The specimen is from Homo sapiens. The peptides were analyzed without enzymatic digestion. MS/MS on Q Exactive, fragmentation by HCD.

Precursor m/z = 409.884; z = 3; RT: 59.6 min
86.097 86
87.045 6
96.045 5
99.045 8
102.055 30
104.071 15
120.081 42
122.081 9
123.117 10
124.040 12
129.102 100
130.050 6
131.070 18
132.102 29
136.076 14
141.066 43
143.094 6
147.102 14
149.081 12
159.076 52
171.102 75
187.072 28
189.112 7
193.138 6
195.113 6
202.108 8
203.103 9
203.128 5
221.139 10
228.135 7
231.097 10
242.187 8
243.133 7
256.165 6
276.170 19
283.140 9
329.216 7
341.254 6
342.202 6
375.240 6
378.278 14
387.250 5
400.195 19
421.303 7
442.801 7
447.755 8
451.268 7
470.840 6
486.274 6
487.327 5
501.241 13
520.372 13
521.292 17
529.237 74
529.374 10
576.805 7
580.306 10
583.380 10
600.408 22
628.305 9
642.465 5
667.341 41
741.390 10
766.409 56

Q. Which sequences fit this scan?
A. GEFKVSERYL [high, 99%]

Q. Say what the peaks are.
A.
132.102 → y1
451.268 → y3
580.306 → y4
667.341 → y5
766.409 → y6
447.755 → y7^2+
521.292 → y8^2+
187.072 → b2
576.805 → y9-H2O^2+
159.076 → a2
375.240 → internal FKV
86.097 → Imm-L/I
102.055 → Imm-E
120.081 → Imm-F
136.076 → Imm-Y
Probably mixed in: RENEVLKVQL, 3+, precursor 409.91. Ions: b3 400.195, y4 487.327, b4 529.237, y5 600.408, b5 628.305, b6 741.390